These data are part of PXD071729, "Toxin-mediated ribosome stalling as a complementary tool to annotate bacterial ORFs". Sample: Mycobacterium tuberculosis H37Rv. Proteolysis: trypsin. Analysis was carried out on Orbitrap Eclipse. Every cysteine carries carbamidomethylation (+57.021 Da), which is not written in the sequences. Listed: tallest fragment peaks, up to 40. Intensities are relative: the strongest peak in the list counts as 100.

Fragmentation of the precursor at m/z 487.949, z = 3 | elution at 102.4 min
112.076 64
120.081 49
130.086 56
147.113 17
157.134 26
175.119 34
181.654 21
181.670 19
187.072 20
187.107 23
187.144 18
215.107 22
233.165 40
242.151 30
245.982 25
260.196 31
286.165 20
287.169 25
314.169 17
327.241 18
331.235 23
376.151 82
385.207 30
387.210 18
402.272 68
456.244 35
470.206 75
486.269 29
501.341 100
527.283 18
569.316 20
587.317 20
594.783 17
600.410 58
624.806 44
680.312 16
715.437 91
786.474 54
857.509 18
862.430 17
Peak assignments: [(147.113, "y1 +K"), (260.196, "y2 +I"), (331.235, "y3 +A"), (402.272, "y4 +A"), (501.341, "y5 +V"), (600.410, "y6 +V"), (715.437, "y7 +D"), (786.474, "y8 +A"), (857.509, "y9 +A"), (862.430, "b9"), (130.086, "y1-NH3"), (486.269, "b5-H2O"), (587.317, "b6-H2O"), (233.165, "a2"), (187.072, "int(AD)"), (187.107, "int(SV)"), (242.151, "int(VAA)"), (385.207, "int(ADVV)"), (120.081, "imm F")]
Likeliest peptide: LFGSVTAADVVAAIK, 99%
PTMs: none; Calculated monoisotopic mass: 1460.8239 Da; Matched intensity: 55%; Bond coverage: 9 of 14; Protein match: Large ribosomal subunit protein bL9 (rplI, P9WH79)